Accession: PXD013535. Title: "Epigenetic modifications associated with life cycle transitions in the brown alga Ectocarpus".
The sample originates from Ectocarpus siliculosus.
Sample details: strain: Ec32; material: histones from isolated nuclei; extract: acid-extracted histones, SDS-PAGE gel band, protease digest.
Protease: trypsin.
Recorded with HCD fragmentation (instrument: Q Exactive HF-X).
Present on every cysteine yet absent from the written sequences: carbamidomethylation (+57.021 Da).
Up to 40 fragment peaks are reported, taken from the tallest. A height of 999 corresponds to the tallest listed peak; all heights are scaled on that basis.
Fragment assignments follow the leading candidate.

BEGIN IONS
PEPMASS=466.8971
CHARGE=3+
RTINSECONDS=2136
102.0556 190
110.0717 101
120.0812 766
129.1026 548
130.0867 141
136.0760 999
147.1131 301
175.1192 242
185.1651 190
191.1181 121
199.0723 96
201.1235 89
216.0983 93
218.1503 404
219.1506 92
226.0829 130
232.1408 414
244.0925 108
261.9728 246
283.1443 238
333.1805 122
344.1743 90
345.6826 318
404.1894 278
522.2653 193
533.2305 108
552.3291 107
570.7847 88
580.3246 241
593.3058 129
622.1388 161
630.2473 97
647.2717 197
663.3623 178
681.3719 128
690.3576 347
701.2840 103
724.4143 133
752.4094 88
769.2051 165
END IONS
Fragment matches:
102.0556: imm(E)
120.0812: imm(F)
136.0760: imm(Y)
175.1192: y1
216.0983: internal NE-CO
226.0829: internal NE-H2O
232.1408: y2
244.0925: internal NE
404.1894: y4
533.2305: y5
552.3291: a4
580.3246: b4
630.2473: y6-NH3
647.2717: y6
663.3623: b5-H2O
681.3719: b5
701.2840: y7-NH3
724.4143: a6
752.4094: b6
Leading candidate: RYFLTANEGDGR (99%)
Mods: none | Chemical formula: C60H91N19O20 | Precursor error: +0.5 ppm | Intensity explained: 52% | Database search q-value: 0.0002 | From protein: Alkaline phosphatase (Esi_0016_0048, D7FLI4) | Protein positions: 288-299